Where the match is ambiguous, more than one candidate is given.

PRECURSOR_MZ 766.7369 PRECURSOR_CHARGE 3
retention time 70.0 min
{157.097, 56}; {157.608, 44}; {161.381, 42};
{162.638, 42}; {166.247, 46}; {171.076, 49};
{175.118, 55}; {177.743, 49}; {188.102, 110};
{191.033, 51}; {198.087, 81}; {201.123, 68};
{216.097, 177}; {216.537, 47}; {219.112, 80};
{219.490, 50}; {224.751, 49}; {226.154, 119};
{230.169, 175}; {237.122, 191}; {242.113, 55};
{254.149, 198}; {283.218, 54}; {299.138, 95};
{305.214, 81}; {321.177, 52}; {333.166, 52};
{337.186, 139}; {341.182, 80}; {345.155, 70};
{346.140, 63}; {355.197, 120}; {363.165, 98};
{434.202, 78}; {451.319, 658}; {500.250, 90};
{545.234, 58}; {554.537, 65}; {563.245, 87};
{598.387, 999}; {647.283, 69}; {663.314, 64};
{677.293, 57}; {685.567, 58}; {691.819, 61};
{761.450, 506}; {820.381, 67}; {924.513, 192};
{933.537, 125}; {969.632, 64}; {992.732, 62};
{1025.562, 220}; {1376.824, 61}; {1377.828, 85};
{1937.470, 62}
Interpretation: NTFAEVTGLSPGVTYYFK[TMTpro]
Conf.: 99%
Also possible: -
PTMs: a TMTpro tag on K18 | Molecular formula: C102[13C]7H161N21[15N]2O31 | Theoretical neutral mass: 2297.1904 Da | Mass error: -0.7 ppm | Protein: Fibronectin (FN1, P02751) | Location: 959-976 | Measured neutral mass: 2297.189 Da | Residues whose order the peaks leave open: N1-T2, V6-G8, L9-V13
Annotated peaks: 451.319 [y1] | 598.387 [y2] | 761.450 [y3] | 924.513 [y4] | 1025.562 [y5] | 216.097 [b2] | 363.165 [b3] | 434.202 [b4] | 563.245 [b5] | 820.381 [b8] | 198.087 [b2-H2O] | 345.155 [b3-H2O] | 346.140 [b3-NH3] | 545.234 [b5-H2O] | 188.102 [a2] | 157.097 [internal GV] | 201.123 [internal VT] | 219.112 [internal FA] | 242.113 [internal SPG] | 254.149 [internal PGV] | 341.182 [internal SPGV] | 355.197 [internal GLSP] | 305.214 [tag ion]

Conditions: Sample origin: Homo sapiens. Conditioned medium (secretome) of IMR-90 fibroblasts; trypsin digestion, TMT labelling, pooling and fractionation; LC-MS/MS on an Orbitrap Fusion Lumos. Experimental condition: strain: IMR-90; material: lung fibroblast culture supernatant (secretome); method: TMT multiplexed, Orbitrap Fusion Lumos; extract: tryptic peptides. Digestion protease: trypsin.